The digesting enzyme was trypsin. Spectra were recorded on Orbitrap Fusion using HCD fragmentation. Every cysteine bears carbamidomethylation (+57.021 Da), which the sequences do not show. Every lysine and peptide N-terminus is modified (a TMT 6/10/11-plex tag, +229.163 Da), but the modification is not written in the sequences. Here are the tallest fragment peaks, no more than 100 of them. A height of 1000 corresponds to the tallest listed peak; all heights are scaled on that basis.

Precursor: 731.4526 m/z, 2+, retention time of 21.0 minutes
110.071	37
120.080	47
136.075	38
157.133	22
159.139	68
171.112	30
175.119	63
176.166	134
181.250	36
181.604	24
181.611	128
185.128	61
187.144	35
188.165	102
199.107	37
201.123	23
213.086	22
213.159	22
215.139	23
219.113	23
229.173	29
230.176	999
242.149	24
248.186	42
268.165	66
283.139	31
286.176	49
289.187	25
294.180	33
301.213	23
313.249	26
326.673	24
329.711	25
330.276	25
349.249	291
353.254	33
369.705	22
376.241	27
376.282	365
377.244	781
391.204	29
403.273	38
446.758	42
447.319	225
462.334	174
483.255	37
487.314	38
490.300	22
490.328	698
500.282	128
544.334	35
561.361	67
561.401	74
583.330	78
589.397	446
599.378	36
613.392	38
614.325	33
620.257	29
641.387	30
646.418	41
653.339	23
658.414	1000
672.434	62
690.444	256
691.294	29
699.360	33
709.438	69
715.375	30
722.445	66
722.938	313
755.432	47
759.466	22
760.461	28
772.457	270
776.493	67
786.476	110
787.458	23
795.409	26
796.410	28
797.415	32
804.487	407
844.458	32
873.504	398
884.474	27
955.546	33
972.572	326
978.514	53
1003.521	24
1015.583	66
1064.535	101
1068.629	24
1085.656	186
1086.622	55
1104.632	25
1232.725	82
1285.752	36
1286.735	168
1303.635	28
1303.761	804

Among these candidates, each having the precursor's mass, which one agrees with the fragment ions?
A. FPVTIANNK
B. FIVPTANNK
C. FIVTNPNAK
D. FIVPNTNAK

Answer: C

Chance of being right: 0.99
Explained peaks: 120.080 = imm(F) | 201.123 = int. VT | 213.159 = int. IV | 329.711 = y4++ | 349.249 = a1 | 376.282 = y1 | 377.244 = b1 | 447.319 = y2 | 462.334 = a2 | 490.328 = b2 | 544.334 = y3-NH3 | 561.361 = y3 | 561.401 = a3 | 589.397 = b3 | 641.387 = y4-NH3 | 658.414 = y4 | 672.434 = b4-H2O | 690.444 = b4 | 722.445 = parent-H2O++ | 722.938 = parent-NH3++ | 755.432 = y5-NH3 | 772.457 = y5 | 776.493 = a5 | 786.476 = b5-H2O | 787.458 = b5-NH3 | 804.487 = b5 | 873.504 = y6 | 955.546 = y7-NH3 | 972.572 = y7 | 1015.583 = b7 | 1068.629 = y8-NH3 | 1085.656 = y8 | 1086.622 = b8